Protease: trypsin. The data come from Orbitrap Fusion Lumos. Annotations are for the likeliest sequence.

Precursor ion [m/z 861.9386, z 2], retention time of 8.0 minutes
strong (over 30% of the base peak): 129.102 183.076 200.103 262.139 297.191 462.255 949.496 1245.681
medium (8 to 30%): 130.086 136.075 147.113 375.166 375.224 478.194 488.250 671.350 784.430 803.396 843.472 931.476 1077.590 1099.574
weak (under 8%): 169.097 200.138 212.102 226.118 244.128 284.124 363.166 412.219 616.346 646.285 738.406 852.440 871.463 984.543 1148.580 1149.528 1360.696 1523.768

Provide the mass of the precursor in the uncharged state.
Neutral mass: 1721.863 Da; formula: (m/z − 1.00728) × 2.

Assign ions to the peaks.
147.113 = y1 +K, 262.139 = y2 +D, 375.224 = y3 +L, 462.255 = y4 +S, 738.406 = y6 +YI, 852.440 = y7 +N, 949.496 = y8 +P, 1077.590 = y9 +K, 1245.681 = y11 +PA, 1360.696 = y12 +D, 1523.768 = y13 +Y, 200.103 = b2 +AQ, 363.166 = b3 +Y, 478.194 = b4 +D, 646.285 = b6 +PA, 129.102 = y1-H2O, 130.086 = y1-NH3, 244.128 = y2-H2O, 931.476 = y8-H2O, 183.076 = b2-NH3, 169.097 = int. PA, 200.138 = int. AK, 212.102 = int. PN, 284.124 = int. DPA, 297.191 = int. PAK, 375.166 = int. PNY, 412.219 = int. DPAK, 488.250 = int. PNYI, 671.350 = int. PAKPNY, 136.075 = Imm-Y

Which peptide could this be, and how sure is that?
1. AQYDPAKPNYISLDK: 99%

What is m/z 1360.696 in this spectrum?
m/z 1360.696 is assigned as y12, that is, the last 12 residues (DPAKPNYISLDK), charge 1+.